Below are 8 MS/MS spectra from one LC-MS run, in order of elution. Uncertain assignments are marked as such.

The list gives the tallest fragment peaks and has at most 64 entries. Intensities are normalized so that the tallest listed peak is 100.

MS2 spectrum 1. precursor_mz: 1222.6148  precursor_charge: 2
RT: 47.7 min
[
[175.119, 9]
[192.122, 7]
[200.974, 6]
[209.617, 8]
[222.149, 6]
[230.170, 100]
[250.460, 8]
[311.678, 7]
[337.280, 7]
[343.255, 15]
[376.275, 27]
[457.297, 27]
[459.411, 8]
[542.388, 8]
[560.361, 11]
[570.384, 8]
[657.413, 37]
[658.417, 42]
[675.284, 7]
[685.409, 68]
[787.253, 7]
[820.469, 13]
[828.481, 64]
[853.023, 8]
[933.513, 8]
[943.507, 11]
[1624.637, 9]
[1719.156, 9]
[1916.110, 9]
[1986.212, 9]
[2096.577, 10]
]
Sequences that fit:
1. (+229.16)-LGGLDYM(+15.99)YSAQGN(+0.98)GGGPPSK(+229.16) - 0.90
Modified residues: a TMT 6/10/11-plex tag on the N-terminus, oxidation on M7, deamidation on N13 and a TMT 6/10/11-plex tag on K20
Formula: C101[13C]8H168N24[15N]2O35S
Observed mass: 2443.215 Da
Peaks accounted for:
[
[175.119, 9] [?]
[192.122, 7] [?]
[200.974, 6] [?]
[209.617, 8] [?]
[222.149, 6] [?]
[230.170, 100] [cleaved tag]
[250.460, 8] [?]
[311.678, 7] [?]
[337.280, 7] [?]
[343.255, 15] [b1]
[376.275, 27] [y1]
[457.297, 27] [b3]
[459.411, 8] [?]
[542.388, 8] [a4]
[560.361, 11] [y3]
[570.384, 8] [b4]
[657.413, 37] [y4]
[658.417, 42] [?]
[675.284, 7] [?]
[685.409, 68] [b5]
[787.253, 7] [?]
[820.469, 13] [?]
[828.481, 64] [y7]
[853.023, 8] [?]
[933.513, 8] [?]
[943.507, 11] [y8]
[1624.637, 9] [?]
[1719.156, 9] [?]
[1916.110, 9] [?]
[1986.212, 9] [?]
[2096.577, 10] [?]
]

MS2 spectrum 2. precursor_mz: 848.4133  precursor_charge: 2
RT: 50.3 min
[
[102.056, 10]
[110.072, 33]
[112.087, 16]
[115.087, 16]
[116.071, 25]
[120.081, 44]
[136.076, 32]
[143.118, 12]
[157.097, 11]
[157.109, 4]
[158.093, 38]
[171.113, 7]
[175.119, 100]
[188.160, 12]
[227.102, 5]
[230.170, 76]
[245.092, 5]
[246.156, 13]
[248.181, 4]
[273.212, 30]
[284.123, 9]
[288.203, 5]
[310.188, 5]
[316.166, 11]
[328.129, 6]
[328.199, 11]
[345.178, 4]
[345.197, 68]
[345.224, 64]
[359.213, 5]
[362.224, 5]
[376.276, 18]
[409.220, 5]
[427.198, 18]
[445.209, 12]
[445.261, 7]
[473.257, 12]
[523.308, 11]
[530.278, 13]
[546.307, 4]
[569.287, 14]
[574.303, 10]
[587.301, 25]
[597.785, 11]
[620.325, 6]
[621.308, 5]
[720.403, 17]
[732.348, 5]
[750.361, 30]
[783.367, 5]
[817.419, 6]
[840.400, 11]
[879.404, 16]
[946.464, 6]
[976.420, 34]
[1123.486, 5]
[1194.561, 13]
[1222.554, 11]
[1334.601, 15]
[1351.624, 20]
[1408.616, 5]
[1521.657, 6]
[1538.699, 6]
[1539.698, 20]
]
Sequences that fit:
1. (+229.16)-DQGGYED(-18.01)FVEGLR - 0.90
Modified residues: a TMT 6/10/11-plex tag on the N-terminus and dehydration on D7
Formula: C72[13C]4H111N18[15N]O25
Observed mass: 1694.812 Da
Peaks accounted for:
[
[102.056, 10] [imm E]
[110.072, 33] [?]
[112.087, 16] [imm R-17]
[115.087, 16] [?]
[116.071, 25] [?]
[120.081, 44] [imm F]
[136.076, 32] [imm Y]
[143.118, 12] [internal-GL-28]
[157.097, 11] [?]
[157.109, 4] [y1-18]
[158.093, 38] [y1-17]
[171.113, 7] [internal-GL]
[175.119, 100] [y1]
[188.160, 12] [?]
[227.102, 5] [?]
[230.170, 76] [cleaved tag]
[245.092, 5] [internal-D(-18.01)F]
[246.156, 13] [?]
[248.181, 4] [?]
[273.212, 30] [?]
[284.123, 9] [?]
[288.203, 5] [y2]
[310.188, 5] [?]
[316.166, 11] [?]
[328.129, 6] [?]
[328.199, 11] [y3-17]
[345.178, 4] [?]
[345.197, 68] [b1]
[345.224, 64] [y3]
[359.213, 5] [?]
[362.224, 5] [?]
[376.276, 18] [?]
[409.220, 5] [?]
[427.198, 18] [?]
[445.209, 12] [?]
[445.261, 7] [a2]
[473.257, 12] [b2]
[523.308, 11] [?]
[530.278, 13] [b3]
[546.307, 4] [?]
[569.287, 14] [b4-18]
[574.303, 10] [?]
[587.301, 25] [b4]
[597.785, 11] [?]
[620.325, 6] [?]
[621.308, 5] [?]
[720.403, 17] [y6]
[732.348, 5] [b5-18]
[750.361, 30] [b5]
[783.367, 5] [?]
[817.419, 6] [y7]
[840.400, 11] [?]
[879.404, 16] [b6]
[946.464, 6] [y8]
[976.420, 34] [b7]
[1123.486, 5] [b8]
[1194.561, 13] [a9]
[1222.554, 11] [b9]
[1334.601, 15] [y12-17]
[1351.624, 20] [?]
[1408.616, 5] [b11]
[1521.657, 6] [?]
[1538.699, 6] [?]
[1539.698, 20] [?]
]

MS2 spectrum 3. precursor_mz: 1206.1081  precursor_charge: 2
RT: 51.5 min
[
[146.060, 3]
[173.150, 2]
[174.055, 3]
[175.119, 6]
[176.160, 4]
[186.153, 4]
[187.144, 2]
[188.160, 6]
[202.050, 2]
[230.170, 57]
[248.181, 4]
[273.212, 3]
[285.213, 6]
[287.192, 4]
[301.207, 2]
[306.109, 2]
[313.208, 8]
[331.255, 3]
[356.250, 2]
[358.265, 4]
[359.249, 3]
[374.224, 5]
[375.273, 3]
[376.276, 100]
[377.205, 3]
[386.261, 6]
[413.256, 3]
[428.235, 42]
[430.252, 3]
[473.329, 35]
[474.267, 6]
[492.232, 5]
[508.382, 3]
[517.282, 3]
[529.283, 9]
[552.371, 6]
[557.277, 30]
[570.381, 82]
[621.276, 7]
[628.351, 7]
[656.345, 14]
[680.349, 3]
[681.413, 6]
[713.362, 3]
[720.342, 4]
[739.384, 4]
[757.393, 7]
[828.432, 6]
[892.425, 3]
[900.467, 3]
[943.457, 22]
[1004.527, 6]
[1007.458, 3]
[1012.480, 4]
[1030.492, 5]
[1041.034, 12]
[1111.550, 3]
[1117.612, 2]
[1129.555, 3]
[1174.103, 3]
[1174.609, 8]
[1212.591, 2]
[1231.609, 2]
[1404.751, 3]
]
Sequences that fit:
1. (+229.16)-M(+15.99)DEVTADSVTLSW(+31.99)EPPK(+229.16) - 0.90
Modified residues: a TMT 6/10/11-plex tag on the N-terminus, oxidation on M1, dioxidation on W13 and a TMT 6/10/11-plex tag on K17
Formula: C99[13C]8H169N21[15N]2O37S
Observed mass: 2410.202 Da
Peaks accounted for:
[
[146.060, 3] [?]
[173.150, 2] [?]
[174.055, 3] [?]
[175.119, 6] [?]
[176.160, 4] [?]
[186.153, 4] [?]
[187.144, 2] [?]
[188.160, 6] [?]
[202.050, 2] [?]
[230.170, 57] [cleaved tag]
[248.181, 4] [?]
[273.212, 3] [?]
[285.213, 6] [?]
[287.192, 4] [?]
[301.207, 2] [?]
[306.109, 2] [internal-SW(+31.99)]
[313.208, 8] [?]
[331.255, 3] [?]
[356.250, 2] [?]
[358.265, 4] [y1-18]
[359.249, 3] [y1-17]
[374.224, 5] [?]
[375.273, 3] [?]
[376.276, 100] [y1]
[377.205, 3] [b1]
[386.261, 6] [?]
[413.256, 3] [?]
[428.235, 42] [b2-64]
[430.252, 3] [?]
[473.329, 35] [y2]
[474.267, 6] [?]
[492.232, 5] [b2]
[508.382, 3] [?]
[517.282, 3] [?]
[529.283, 9] [?]
[552.371, 6] [y3-18]
[557.277, 30] [b3-64]
[570.381, 82] [y3]
[621.276, 7] [b3]
[628.351, 7] [?]
[656.345, 14] [b4-64]
[680.349, 3] [?]
[681.413, 6] [y4-18]
[713.362, 3] [?]
[720.342, 4] [b4]
[739.384, 4] [?]
[757.393, 7] [b5-64]
[828.432, 6] [b6-64]
[892.425, 3] [b6]
[900.467, 3] [y5-17]
[943.457, 22] [b7-64]
[1004.527, 6] [y6]
[1007.458, 3] [b7]
[1012.480, 4] [?]
[1030.492, 5] [b8-64]
[1041.034, 12] [?]
[1111.550, 3] [?]
[1117.612, 2] [y7]
[1129.555, 3] [b9-64]
[1174.103, 3] [parent-64^2]
[1174.609, 8] [?]
[1212.591, 2] [?]
[1231.609, 2] [?]
[1404.751, 3] [y10]
]

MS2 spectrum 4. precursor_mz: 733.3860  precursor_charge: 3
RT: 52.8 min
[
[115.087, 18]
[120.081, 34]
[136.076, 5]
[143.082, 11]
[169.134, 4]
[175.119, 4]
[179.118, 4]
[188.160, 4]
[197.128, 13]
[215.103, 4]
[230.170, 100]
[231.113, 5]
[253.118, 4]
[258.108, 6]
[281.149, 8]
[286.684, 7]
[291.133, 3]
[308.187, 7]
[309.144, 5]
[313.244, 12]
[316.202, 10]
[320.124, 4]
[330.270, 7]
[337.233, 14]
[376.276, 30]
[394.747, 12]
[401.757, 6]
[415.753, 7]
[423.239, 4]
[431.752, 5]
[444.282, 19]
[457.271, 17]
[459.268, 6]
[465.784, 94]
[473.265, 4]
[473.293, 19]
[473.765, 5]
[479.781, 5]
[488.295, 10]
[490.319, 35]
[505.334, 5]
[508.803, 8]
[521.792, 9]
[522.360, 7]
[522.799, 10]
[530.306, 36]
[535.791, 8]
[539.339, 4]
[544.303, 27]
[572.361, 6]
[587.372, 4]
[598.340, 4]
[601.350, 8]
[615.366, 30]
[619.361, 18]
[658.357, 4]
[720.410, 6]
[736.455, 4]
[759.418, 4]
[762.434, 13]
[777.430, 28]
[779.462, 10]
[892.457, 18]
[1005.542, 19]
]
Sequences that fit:
1. (+229.16)-VDK(+100.02)FMIELDGTENK(+229.16) at M+1 - 0.90
Modified residues: a TMT 6/10/11-plex tag on the N-terminus, succinylation on K3 and a TMT 6/10/11-plex tag on K14
Formula: C91[13C]8H159N19[15N]2O32S
Observed mass: 2197.136 Da (M+1 peak)
Peaks accounted for:
[
[115.087, 18] [?]
[120.081, 34] [imm F]
[136.076, 5] [?]
[143.082, 11] [?]
[169.134, 4] [?]
[175.119, 4] [?]
[179.118, 4] [?]
[188.160, 4] [?]
[197.128, 13] [?]
[215.103, 4] [?]
[230.170, 100] [cleaved tag]
[231.113, 5] [?]
[253.118, 4] [?]
[258.108, 6] [?]
[281.149, 8] [?]
[286.684, 7] [?]
[291.133, 3] [?]
[308.187, 7] [?]
[309.144, 5] [?]
[313.244, 12] [?]
[316.202, 10] [?]
[320.124, 4] [?]
[330.270, 7] [?]
[337.233, 14] [?]
[376.276, 30] [y1]
[394.747, 12] [?]
[401.757, 6] [?]
[415.753, 7] [?]
[423.239, 4] [?]
[431.752, 5] [?]
[444.282, 19] [?]
[457.271, 17] [?]
[459.268, 6] [?]
[465.784, 94] [?]
[473.265, 4] [?]
[473.293, 19] [y2-17]
[473.765, 5] [?]
[479.781, 5] [?]
[488.295, 10] [?]
[490.319, 35] [y2]
[505.334, 5] [?]
[508.803, 8] [?]
[521.792, 9] [?]
[522.360, 7] [?]
[522.799, 10] [?]
[530.306, 36] [?]
[535.791, 8] [?]
[539.339, 4] [?]
[544.303, 27] [?]
[572.361, 6] [?]
[587.372, 4] [?]
[598.340, 4] [?]
[601.350, 8] [y3-18]
[615.366, 30] [?]
[619.361, 18] [y3]
[658.357, 4] [?]
[720.410, 6] [y4]
[736.455, 4] [?]
[759.418, 4] [y5-18]
[762.434, 13] [?]
[777.430, 28] [y5]
[779.462, 10] [?]
[892.457, 18] [y6]
[1005.542, 19] [y7]
]

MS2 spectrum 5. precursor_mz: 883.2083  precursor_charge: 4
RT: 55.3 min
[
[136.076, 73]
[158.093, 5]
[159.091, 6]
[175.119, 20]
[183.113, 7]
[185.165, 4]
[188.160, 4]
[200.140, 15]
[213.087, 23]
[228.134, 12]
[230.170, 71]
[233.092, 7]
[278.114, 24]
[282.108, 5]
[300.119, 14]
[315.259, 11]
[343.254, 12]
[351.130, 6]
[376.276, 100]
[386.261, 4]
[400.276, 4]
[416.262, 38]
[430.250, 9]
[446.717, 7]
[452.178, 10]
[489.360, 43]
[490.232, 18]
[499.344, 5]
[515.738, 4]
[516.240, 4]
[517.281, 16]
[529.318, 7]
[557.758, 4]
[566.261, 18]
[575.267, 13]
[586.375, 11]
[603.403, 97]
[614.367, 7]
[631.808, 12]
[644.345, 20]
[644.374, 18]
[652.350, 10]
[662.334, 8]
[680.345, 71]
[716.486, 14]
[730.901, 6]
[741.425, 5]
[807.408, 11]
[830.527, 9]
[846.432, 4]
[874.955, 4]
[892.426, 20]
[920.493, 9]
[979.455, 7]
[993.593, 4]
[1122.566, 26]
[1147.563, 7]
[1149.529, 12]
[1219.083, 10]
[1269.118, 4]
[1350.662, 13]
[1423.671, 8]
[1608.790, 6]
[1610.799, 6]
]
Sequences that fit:
1. (+229.16)-AESYPDSSTLVIDVAERDDSGVYNINLK(+229.16) at M+1 - 0.40
2. none of these - 0.60
Observed mass: 3528.804 Da (M+1 peak)
Peaks accounted for:
[
[136.076, 73] [imm Y]
[158.093, 5] [?]
[159.091, 6] [?]
[175.119, 20] [?]
[183.113, 7] [?]
[185.165, 4] [?]
[188.160, 4] [?]
[200.140, 15] [internal-NI-28]
[213.087, 23] [internal-PD]
[228.134, 12] [internal-NI]
[230.170, 71] [cleaved tag]
[233.092, 7] [?]
[278.114, 24] [internal-YN]
[282.108, 5] [internal-PDS-18]
[300.119, 14] [internal-PDS]
[315.259, 11] [?]
[343.254, 12] [?]
[351.130, 6] [?]
[376.276, 100] [y1]
[386.261, 4] [?]
[400.276, 4] [?]
[416.262, 38] [?]
[430.250, 9] [b2]
[446.717, 7] [?]
[452.178, 10] [?]
[489.360, 43] [y2]
[490.232, 18] [?]
[499.344, 5] [?]
[515.738, 4] [?]
[516.240, 4] [?]
[517.281, 16] [b3]
[529.318, 7] [?]
[557.758, 4] [?]
[566.261, 18] [?]
[575.267, 13] [?]
[586.375, 11] [y3-17]
[603.403, 97] [y3]
[614.367, 7] [?]
[631.808, 12] [?]
[644.345, 20] [?]
[644.374, 18] [?]
[652.350, 10] [a4]
[662.334, 8] [b4-18]
[680.345, 71] [b4]
[716.486, 14] [y4]
[730.901, 6] [?]
[741.425, 5] [?]
[807.408, 11] [?]
[830.527, 9] [y5]
[846.432, 4] [?]
[874.955, 4] [?]
[892.426, 20] [b6]
[920.493, 9] [?]
[979.455, 7] [b7]
[993.593, 4] [y6]
[1122.566, 26] [?]
[1147.563, 7] [?]
[1149.529, 12] [b9-18]
[1219.083, 10] [b21^2]
[1269.118, 4] [?]
[1350.662, 13] [?]
[1423.671, 8] [?]
[1608.790, 6] [?]
[1610.799, 6] [?]
]

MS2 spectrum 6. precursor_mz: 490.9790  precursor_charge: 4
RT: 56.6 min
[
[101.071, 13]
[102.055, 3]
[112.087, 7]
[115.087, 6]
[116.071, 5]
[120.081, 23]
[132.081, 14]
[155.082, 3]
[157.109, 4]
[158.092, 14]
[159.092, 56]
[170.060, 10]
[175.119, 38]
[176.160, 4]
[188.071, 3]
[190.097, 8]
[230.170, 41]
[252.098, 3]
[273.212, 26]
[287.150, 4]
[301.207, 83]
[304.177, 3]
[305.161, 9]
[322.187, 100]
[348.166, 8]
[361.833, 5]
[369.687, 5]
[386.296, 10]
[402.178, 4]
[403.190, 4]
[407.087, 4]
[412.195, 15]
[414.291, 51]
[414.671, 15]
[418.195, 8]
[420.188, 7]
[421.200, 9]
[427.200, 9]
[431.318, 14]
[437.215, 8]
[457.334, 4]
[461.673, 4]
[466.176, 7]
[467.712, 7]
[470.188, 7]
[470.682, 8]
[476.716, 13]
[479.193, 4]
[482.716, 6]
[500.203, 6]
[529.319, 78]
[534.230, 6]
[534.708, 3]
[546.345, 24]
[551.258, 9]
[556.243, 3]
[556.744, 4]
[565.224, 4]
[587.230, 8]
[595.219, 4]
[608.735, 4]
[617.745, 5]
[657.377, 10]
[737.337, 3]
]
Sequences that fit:
1. (+229.16)-ALDQASEEIWNDFR + a calcium ion in place of two protons (+37.947 Da) (site open) - 0.90
Observed mass: 1959.887 Da
Peaks accounted for:
[
[101.071, 13] [imm Q]
[102.055, 3] [imm E]
[112.087, 7] [imm R-17]
[115.087, 6] [?]
[116.071, 5] [?]
[120.081, 23] [imm F]
[132.081, 14] [?]
[155.082, 3] [?]
[157.109, 4] [y1-18]
[158.092, 14] [y1-17]
[159.092, 56] [imm W]
[170.060, 10] [?]
[175.119, 38] [y1]
[176.160, 4] [?]
[188.071, 3] [?]
[190.097, 8] [?]
[230.170, 41] [cleaved tag]
[252.098, 3] [?]
[273.212, 26] [a1]
[287.150, 4] [?]
[301.207, 83] [b1]
[304.177, 3] [y2-18]
[305.161, 9] [y2-17]
[322.187, 100] [y2]
[348.166, 8] [?]
[361.833, 5] [?]
[369.687, 5] [?]
[386.296, 10] [a2]
[402.178, 4] [?]
[403.190, 4] [?]
[407.087, 4] [?]
[412.195, 15] [?]
[414.291, 51] [b2]
[414.671, 15] [?]
[418.195, 8] [?]
[420.188, 7] [y3-17]
[421.200, 9] [?]
[427.200, 9] [?]
[431.318, 14] [?]
[437.215, 8] [y3]
[457.334, 4] [?]
[461.673, 4] [?]
[466.176, 7] [?]
[467.712, 7] [?]
[470.188, 7] [?]
[470.682, 8] [?]
[476.716, 13] [?]
[479.193, 4] [?]
[482.716, 6] [?]
[500.203, 6] [y7-18^2]
[529.319, 78] [b3]
[534.230, 6] [y4-17]
[534.708, 3] [?]
[546.345, 24] [?]
[551.258, 9] [y4]
[556.243, 3] [?]
[556.744, 4] [?]
[565.224, 4] [?]
[587.230, 8] [?]
[595.219, 4] [?]
[608.735, 4] [y9-17^2]
[617.745, 5] [?]
[657.377, 10] [b4]
[737.337, 3] [y5]
]

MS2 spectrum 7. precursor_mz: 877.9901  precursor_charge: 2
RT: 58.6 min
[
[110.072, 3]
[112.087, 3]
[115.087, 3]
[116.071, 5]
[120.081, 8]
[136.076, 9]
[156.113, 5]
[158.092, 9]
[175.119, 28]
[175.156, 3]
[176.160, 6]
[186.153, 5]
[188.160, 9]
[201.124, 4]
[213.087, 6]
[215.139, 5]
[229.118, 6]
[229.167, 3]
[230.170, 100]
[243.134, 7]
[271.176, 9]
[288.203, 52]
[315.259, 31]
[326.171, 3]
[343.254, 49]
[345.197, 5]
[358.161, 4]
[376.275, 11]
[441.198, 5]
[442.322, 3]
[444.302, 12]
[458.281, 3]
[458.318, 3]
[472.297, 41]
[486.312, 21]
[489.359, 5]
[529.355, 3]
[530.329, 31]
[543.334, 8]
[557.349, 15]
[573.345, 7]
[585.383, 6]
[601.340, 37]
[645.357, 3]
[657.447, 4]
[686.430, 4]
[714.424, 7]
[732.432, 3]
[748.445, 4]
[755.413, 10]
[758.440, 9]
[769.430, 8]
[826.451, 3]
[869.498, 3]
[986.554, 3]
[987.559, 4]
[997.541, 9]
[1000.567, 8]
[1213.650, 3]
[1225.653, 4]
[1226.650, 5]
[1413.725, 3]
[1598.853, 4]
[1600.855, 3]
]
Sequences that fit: no reliable match
Observed mass: 1753.966 Da

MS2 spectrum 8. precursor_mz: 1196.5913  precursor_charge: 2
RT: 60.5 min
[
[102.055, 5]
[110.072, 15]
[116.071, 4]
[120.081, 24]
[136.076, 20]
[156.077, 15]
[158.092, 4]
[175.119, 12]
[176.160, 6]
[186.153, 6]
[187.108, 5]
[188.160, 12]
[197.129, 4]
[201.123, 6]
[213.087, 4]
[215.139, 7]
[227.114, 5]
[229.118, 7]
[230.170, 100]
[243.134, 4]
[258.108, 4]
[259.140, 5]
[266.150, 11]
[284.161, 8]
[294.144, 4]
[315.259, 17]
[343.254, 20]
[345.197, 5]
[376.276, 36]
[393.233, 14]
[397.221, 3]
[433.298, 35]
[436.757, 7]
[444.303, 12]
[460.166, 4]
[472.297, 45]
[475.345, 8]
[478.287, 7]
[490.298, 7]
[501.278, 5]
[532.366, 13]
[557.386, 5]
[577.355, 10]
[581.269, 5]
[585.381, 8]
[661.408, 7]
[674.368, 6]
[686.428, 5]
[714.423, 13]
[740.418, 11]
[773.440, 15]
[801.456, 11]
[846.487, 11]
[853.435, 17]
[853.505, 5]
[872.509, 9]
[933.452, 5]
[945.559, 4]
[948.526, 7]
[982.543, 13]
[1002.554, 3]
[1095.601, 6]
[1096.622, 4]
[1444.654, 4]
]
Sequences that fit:
1. (+229.16)-IEIESFFE(+14.02)GEDFSETLTR - 0.40
2. (+229.16)-IEIESFFEGE(+14.02)DFSETLTR - 0.40
3. (+229.16)-IEIESFFEGED(+14.02)FSETLTR - 0.10
Localization is not certain.
Observed mass: 2391.168 Da
Peaks accounted for for the first candidate:
[
[102.055, 5] [imm E]
[110.072, 15] [?]
[116.071, 4] [?]
[120.081, 24] [imm F]
[136.076, 20] [?]
[156.077, 15] [?]
[158.092, 4] [y1-17]
[175.119, 12] [y1]
[176.160, 6] [?]
[186.153, 6] [?]
[187.108, 5] [?]
[188.160, 12] [?]
[197.129, 4] [?]
[201.123, 6] [?]
[213.087, 4] [?]
[215.139, 7] [?]
[227.114, 5] [?]
[229.118, 7] [?]
[230.170, 100] [cleaved tag]
[243.134, 4] [?]
[258.108, 4] [?]
[259.140, 5] [y2-17]
[266.150, 11] [?]
[284.161, 8] [?]
[294.144, 4] [?]
[315.259, 17] [a1]
[343.254, 20] [b1]
[345.197, 5] [?]
[376.276, 36] [?]
[393.233, 14] [?]
[397.221, 3] [?]
[433.298, 35] [?]
[436.757, 7] [?]
[444.303, 12] [a2]
[460.166, 4] [?]
[472.297, 45] [b2]
[475.345, 8] [?]
[478.287, 7] [?]
[490.298, 7] [y4]
[501.278, 5] [?]
[532.366, 13] [?]
[557.386, 5] [a3]
[577.355, 10] [?]
[581.269, 5] [?]
[585.381, 8] [b3]
[661.408, 7] [?]
[674.368, 6] [?]
[686.428, 5] [a4]
[714.423, 13] [b4]
[740.418, 11] [?]
[773.440, 15] [?]
[801.456, 11] [b5]
[846.487, 11] [?]
[853.435, 17] [y7]
[853.505, 5] [?]
[872.509, 9] [?]
[933.452, 5] [?]
[945.559, 4] [?]
[948.526, 7] [b6]
[982.543, 13] [?]
[1002.554, 3] [?]
[1095.601, 6] [b7]
[1096.622, 4] [?]
[1444.654, 4] [y12]
]

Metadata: The sample analysed here came from Mus musculus. Sample conditions: strain: C57BL/6 background; material: tibialis anterior muscle; health: mixed: healthy and Duchenne muscular dystrophy models; multiplexed genotypes: wild type, mdx, mdx52 (3 mice each); fraction: IEF fraction 08. Digestion was done with trypsin. The instrument in this experiment was Q Exactive; ions were fragmented by HCD.